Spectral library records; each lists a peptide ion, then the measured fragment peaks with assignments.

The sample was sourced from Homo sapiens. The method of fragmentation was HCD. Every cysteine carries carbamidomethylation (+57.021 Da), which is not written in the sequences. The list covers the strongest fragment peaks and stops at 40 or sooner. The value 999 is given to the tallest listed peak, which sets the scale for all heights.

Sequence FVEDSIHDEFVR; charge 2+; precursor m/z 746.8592
102.06  89 = immonium E, 110.07  222 = immonium H, 120.08  999 = immonium F, 129.10  257, 133.09  148, 136.08  195,
147.11  126, 159.09  123, 173.13  103 = int SI-CO, 175.12  339 = y1, 185.17  97, 191.12  121,
201.12  138 = int SI, 217.08  139, 219.15  545 = a2, 221.13  270, 226.08  126, 229.12  99 = int VE,
233.17  209, 244.09  157, 247.14  248 = b2, 261.16  170, 392.21  149, 401.70  146 = y6 2+,
501.28  146, 550.30  164 = y4, 559.27  162 = y9 2+, 614.78  159 = y10-H2O 2+, 623.79  224 = y10 2+, 665.33  254 = y5,
673.32  330 = y11 2+, 690.30  104, 737.85  91 = parent-H2O 2+, 783.41  99, 802.38  517 = y6, 915.47  122 = y7,
916.49  112, 1002.50  185 = y8, 1117.53  150 = y9, 1246.57  271 = y10
Conf.: 0.99

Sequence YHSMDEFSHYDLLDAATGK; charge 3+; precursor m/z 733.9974
110.07  426 = immonium H, 120.08  154 = immonium F, 129.10  208 = y1-H2O, 130.09  59 = y1-NH3, 136.08  217 = immonium Y, 147.11  128 = y1,
166.06  137, 204.14  189 = y2, 223.11  51, 225.10  70 = int HS, 251.11  107 = b4-H2O 2+, 273.14  258 = a2,
284.10  203, 301.13  999 = b2, 305.18  167 = y3, 376.22  67 = y4, 447.26  145 = y5, 540.78  59,
558.72  65 = b9-H2O 2+, 562.29  52 = y6, 602.31  136 = y11 2+, 673.64  116, 679.65  319 = y18 3+, 706.77  122 = b11 2+,
717.89  127, 722.32  139, 728.00  127 = parent-H2O 3+, 728.33  328 = parent-NH3 3+, 763.30  60, 788.46  124 = y8,
852.47  57, 877.37  64 = b14 2+, 903.48  206 = y9, 907.42  63, 941.43  111 = y17-H2O 2+, 950.43  646 = y17 2+,
959.45  52, 979.37  56 = b8-H2O, 997.38  125 = b8, 1066.55  246 = y10
Conf.: 0.99

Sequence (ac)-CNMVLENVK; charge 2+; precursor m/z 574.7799
120.08  102, 129.10  236 = y1-H2O, 130.09  283 = y1-NH3, 136.08  91, 147.11  433 = y1, 203.06  283,
226.08  77 = int EN-H2O, 233.16  90, 242.15  78, 244.09  87 = int EN, 246.18  194 = y2, 277.08  45,
289.10  408, 317.10  810, 343.20  104 = y3-NH3, 357.18  133 = int LEN, 360.22  270 = y3, 390.17  111,
420.14  78 = a3, 448.14  913 = b3, 469.05  44, 471.26  77 = y4-H2O, 489.27  194 = y4, 519.22  92,
547.21  999 = b4, 602.35  361 = y5, 630.39  79, 660.29  299 = b5, 679.31  70, 701.42  142 = y6,
741.42  77, 750.34  103, 758.44  92, 789.34  202 = b6, 832.46  263 = y7, 871.52  93,
874.40  101, 903.38  239 = b7, 946.50  112 = y8, 1002.44  44 = b8
Conf.: 0.90

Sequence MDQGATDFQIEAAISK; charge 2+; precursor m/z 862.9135
129.10  156 = y1-H2O, 147.11  113 = y1, 216.13  126 = y2-H2O, 234.15  802 = y2, 244.09  158 = int DQ, 247.07  266 = b2,
257.12  104 = int QGA, 295.14  191, 301.11  168 = int DQG, 323.13  102, 329.11  100, 347.23  400 = y3,
372.15  205 = int DQGA, 375.13  379 = b3, 418.27  427 = y4, 432.16  145 = b4, 438.16  129, 440.16  93,
455.19  91, 456.17  137, 485.18  213 = b5-H2O, 486.17  150 = b5-NH3, 489.30  435 = y5, 503.19  296 = b5,
586.23  112 = b6-H2O, 604.24  113 = b6, 618.35  593 = y6, 719.27  119 = b7, 730.87  189 = y14-H2O 2+, 731.44  375,
739.88  125 = y14 2+, 842.47  99 = y8-NH3, 853.91  119 = parent-H2O 2+, 854.41  202 = parent-H2O 2+ isotope, 859.49  392 = y8, 1006.56  502 = y9,
1121.59  552 = y10, 1222.63  999 = y11, 1293.67  230 = y12, 1350.69  438 = y13
Conf.: 0.99